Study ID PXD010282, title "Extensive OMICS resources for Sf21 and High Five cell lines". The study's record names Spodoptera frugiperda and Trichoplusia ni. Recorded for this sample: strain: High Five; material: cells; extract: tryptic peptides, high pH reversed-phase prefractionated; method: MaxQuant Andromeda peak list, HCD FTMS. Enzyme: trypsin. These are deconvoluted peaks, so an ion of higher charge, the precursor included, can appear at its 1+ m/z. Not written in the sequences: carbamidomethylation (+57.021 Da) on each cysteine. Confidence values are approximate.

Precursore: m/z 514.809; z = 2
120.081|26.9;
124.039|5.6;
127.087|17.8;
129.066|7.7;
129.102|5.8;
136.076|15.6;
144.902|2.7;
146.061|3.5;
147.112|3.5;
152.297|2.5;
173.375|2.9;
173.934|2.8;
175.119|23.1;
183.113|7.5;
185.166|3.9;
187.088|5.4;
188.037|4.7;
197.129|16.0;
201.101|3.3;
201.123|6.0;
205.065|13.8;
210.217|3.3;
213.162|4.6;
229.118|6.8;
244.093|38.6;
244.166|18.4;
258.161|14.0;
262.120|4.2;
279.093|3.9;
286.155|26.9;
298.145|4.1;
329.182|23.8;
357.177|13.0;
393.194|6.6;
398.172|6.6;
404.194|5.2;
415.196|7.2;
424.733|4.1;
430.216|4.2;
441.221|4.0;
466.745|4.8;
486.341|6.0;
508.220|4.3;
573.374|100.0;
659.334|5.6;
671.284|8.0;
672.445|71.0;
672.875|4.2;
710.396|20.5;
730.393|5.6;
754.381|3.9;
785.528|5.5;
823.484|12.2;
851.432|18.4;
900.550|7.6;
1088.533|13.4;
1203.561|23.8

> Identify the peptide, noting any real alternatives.
GADLVSVVLR
Assignment confidence: 0.99

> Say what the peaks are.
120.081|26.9 unknown;
124.039|5.6 unknown;
127.087|17.8 unknown;
129.066|7.7 b(2);
129.102|5.8 unknown;
136.076|15.6 unknown;
144.902|2.7 unknown;
146.061|3.5 unknown;
147.112|3.5 unknown;
152.297|2.5 unknown;
173.375|2.9 unknown;
173.934|2.8 unknown;
175.119|23.1 y(1);
183.113|7.5 unknown;
185.166|3.9 unknown;
187.088|5.4 unknown;
188.037|4.7 unknown;
197.129|16.0 unknown;
201.101|3.3 unknown;
201.123|6.0 unknown;
205.065|13.8 unknown;
210.217|3.3 unknown;
213.162|4.6 unknown;
229.118|6.8 unknown;
244.093|38.6 b(3);
244.166|18.4 unknown;
258.161|14.0 unknown;
262.120|4.2 unknown;
279.093|3.9 unknown;
286.155|26.9 unknown;
298.145|4.1 unknown;
329.182|23.8 a(4);
357.177|13.0 b(4);
393.194|6.6 unknown;
398.172|6.6 unknown;
404.194|5.2 unknown;
415.196|7.2 unknown;
424.733|4.1 unknown;
430.216|4.2 unknown;
441.221|4.0 unknown;
466.745|4.8 unknown;
486.341|6.0 y(4);
508.220|4.3 unknown;
573.374|100.0 y(5);
659.334|5.6 unknown;
671.284|8.0 unknown;
672.445|71.0 y(6);
672.875|4.2 unknown;
710.396|20.5 unknown;
730.393|5.6 unknown;
754.381|3.9 unknown;
785.528|5.5 y(7);
823.484|12.2 unknown;
851.432|18.4 unknown;
900.550|7.6 y(8);
1088.533|13.4 unknown;
1203.561|23.8 unknown

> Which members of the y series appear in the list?
y1, y4, y5, y6, y7 and y8.

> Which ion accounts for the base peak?
The peak at m/z 573.374 is y(5): the last 5 residues (SVVLR), charge 1+.